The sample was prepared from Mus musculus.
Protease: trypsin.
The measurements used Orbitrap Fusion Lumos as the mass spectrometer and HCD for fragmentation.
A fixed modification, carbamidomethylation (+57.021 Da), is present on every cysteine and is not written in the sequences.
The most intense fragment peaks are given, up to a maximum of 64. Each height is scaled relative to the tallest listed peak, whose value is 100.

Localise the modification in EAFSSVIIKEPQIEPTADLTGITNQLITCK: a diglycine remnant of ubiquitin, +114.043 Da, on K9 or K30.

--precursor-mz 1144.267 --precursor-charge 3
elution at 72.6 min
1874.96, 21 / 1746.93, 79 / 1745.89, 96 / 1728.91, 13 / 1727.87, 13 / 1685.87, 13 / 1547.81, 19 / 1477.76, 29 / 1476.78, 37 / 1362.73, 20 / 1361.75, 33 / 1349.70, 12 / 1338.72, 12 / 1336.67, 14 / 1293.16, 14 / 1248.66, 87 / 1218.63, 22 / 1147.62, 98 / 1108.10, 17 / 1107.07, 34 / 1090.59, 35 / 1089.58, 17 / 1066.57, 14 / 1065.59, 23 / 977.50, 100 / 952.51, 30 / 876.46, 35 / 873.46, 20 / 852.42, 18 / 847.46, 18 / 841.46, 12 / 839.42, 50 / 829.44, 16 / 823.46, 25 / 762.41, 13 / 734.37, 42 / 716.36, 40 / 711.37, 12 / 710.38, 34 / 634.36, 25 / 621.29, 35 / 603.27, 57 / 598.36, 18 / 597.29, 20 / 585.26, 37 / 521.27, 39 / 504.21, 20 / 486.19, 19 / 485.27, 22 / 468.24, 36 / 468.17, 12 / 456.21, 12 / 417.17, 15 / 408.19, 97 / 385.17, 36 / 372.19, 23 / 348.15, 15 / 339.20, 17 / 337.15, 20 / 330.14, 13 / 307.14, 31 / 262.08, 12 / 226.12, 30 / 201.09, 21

Modified at K9: EAFSSVIIK(+114.04)EPQIEPTADLTGITNQLITCK. There is a fit between y3 at 408.19, y8 at 977.50 and y10 at 1147.62 and K9, and none between y3 at 408.19, y8 at 977.50 and y10 at 1147.62 and K30.

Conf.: 99%
Fragment assignments:
201.09 b2
226.12 PQ internal
262.08 TC internal
307.14 y2
330.14 b3-H2O
339.20 PQI internal
348.15 b3
372.19 K(+114.04)E internal
385.17 PTAD internal
408.19 y3
417.17 b4-H2O
468.24 EPQI internal
485.27 IK(+114.04)E internal
504.21 b5-H2O
521.27 y4
597.29 K(+114.04)EPQ internal
598.36 IIK(+114.04)E internal
603.27 b6-H2O
621.29 b6
634.36 y5
716.36 b7-H2O
734.37 b7
762.41 y6
829.44 b8-H2O
847.46 b8
873.46 y16^2
876.46 y7
977.50 y8
1089.58 b9
1090.59 y9
1107.07 y20^2
1147.62 y10
1218.63 b10
1248.66 y11
1361.75 y12
1476.78 y13
1547.81 y14
1685.87 b14
1727.87 y16-H2O
1728.91 y16-NH3
1745.89 y16
1874.96 y17